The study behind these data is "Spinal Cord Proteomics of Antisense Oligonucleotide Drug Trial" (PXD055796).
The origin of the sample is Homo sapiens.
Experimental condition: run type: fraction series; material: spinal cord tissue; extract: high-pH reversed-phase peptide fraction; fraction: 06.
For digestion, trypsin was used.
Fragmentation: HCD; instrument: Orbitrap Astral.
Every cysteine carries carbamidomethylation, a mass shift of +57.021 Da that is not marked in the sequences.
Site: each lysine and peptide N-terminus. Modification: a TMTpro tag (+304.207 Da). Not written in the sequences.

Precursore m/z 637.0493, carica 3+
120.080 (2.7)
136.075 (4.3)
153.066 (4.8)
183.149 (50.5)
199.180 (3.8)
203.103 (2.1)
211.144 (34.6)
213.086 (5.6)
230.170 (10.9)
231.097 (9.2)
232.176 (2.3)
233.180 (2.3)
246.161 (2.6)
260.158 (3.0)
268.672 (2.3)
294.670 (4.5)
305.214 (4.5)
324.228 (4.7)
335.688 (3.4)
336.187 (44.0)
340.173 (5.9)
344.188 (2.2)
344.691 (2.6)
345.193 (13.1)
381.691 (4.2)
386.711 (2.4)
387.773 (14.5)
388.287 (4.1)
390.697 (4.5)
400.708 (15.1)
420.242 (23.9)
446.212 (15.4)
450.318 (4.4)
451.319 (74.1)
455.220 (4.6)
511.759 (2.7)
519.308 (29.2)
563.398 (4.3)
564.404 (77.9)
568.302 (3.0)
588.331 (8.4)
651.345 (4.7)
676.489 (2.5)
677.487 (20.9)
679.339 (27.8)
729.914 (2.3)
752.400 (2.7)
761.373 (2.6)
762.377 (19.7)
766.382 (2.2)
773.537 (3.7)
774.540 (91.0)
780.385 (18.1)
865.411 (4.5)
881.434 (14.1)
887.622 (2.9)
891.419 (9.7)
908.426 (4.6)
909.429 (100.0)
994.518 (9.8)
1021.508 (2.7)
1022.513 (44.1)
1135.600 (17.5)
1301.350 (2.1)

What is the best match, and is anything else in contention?
DVCTELLPLIK
Probability: 99%

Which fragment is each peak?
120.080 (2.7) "n/a"
136.075 (4.3) "n/a"
153.066 (4.8) "n/a"
183.149 (50.5) "internal LP-CO"
199.180 (3.8) "n/a"
203.103 (2.1) "internal TE-CO"
211.144 (34.6) "internal LP"
213.086 (5.6) "internal TE-H2O"
230.170 (10.9) "n/a"
231.097 (9.2) "internal TE"
232.176 (2.3) "n/a"
233.180 (2.3) "n/a"
246.161 (2.6) "n/a"
260.158 (3.0) "n/a"
268.672 (2.3) "n/a"
294.670 (4.5) "n/a"
305.214 (4.5) "whole tag"
324.228 (4.7) "internal LLP"
335.688 (3.4) "n/a"
336.187 (44.0) "n/a"
340.173 (5.9) "n/a"
344.188 (2.2) "n/a"
344.691 (2.6) "n/a"
345.193 (13.1) "n/a"
381.691 (4.2) "n/a"
386.711 (2.4) "n/a"
387.773 (14.5) "y_4^2+"
388.287 (4.1) "n/a"
390.697 (4.5) "n/a"
400.708 (15.1) "n/a"
420.242 (23.9) "b_1"
446.212 (15.4) "n/a"
450.318 (4.4) "n/a"
451.319 (74.1) "y_1"
455.220 (4.6) "n/a"
511.759 (2.7) "n/a"
519.308 (29.2) "b_2"
563.398 (4.3) "n/a"
564.404 (77.9) "y_2"
568.302 (3.0) "n/a"
588.331 (8.4) "n/a"
651.345 (4.7) "a_3"
676.489 (2.5) "n/a"
677.487 (20.9) "y_3"
679.339 (27.8) "b_3"
729.914 (2.3) "n/a"
752.400 (2.7) "n/a"
761.373 (2.6) "n/a"
762.377 (19.7) "b_4-H2O"
766.382 (2.2) "n/a"
773.537 (3.7) "n/a"
774.540 (91.0) "y_4"
780.385 (18.1) "b_4"
865.411 (4.5) "n/a"
881.434 (14.1) "a_5"
887.622 (2.9) "y_5"
891.419 (9.7) "b_5-H2O"
908.426 (4.6) "n/a"
909.429 (100.0) "b_5"
994.518 (9.8) "a_6"
1021.508 (2.7) "n/a"
1022.513 (44.1) "b_6"
1135.600 (17.5) "b_7"
1301.350 (2.1) "n/a"

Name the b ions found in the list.
b1, b2, b3, b4, b5, b6 and b7.

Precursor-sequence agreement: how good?
The deviation from the calculated m/z of 637.0490 is +0.5 ppm.